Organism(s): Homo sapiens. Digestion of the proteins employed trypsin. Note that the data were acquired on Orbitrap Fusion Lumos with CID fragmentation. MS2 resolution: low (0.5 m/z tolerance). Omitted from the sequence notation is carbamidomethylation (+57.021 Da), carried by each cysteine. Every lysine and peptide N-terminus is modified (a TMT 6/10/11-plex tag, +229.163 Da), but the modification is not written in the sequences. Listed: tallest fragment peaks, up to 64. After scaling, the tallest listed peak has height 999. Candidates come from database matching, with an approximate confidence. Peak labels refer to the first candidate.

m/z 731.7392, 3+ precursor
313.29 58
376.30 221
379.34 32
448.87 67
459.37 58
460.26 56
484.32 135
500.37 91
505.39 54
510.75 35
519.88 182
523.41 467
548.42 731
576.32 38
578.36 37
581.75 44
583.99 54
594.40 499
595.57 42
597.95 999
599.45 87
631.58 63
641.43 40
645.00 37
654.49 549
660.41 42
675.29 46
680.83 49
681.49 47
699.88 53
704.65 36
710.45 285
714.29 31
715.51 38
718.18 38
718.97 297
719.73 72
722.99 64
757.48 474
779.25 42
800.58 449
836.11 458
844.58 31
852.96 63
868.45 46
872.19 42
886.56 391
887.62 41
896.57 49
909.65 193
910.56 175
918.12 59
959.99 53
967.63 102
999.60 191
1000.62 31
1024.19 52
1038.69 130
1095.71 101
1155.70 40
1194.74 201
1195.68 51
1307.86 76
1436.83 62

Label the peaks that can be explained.
y1 376.30
y2 523.41
y3 594.40
y4 757.48
y4^2 379.34
y5 886.56
y6 999.60
y6^2 500.37
y8 1155.70
y8^2 578.36
b3 599.45
b6 896.57
b7 967.63
b7^2 484.32
b8 1038.69
b8^2 519.88
b9 1095.71
b9^2 548.42
b10 1194.74
b10^2 597.95
b11 1307.86
b11^2 654.49
b12 1436.83
b12^2 718.97
b13^2 800.58
b14^2 836.11
b15^2 909.65
y2-18 505.39
y3 isotope 595.57
y5 isotope 887.62
y6 isotope 1000.62
b10 isotope 1195.68

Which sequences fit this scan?
LQQPEAAAGVLEYAM[Oxidation]K
Conf.: 0.99
Other candidates: none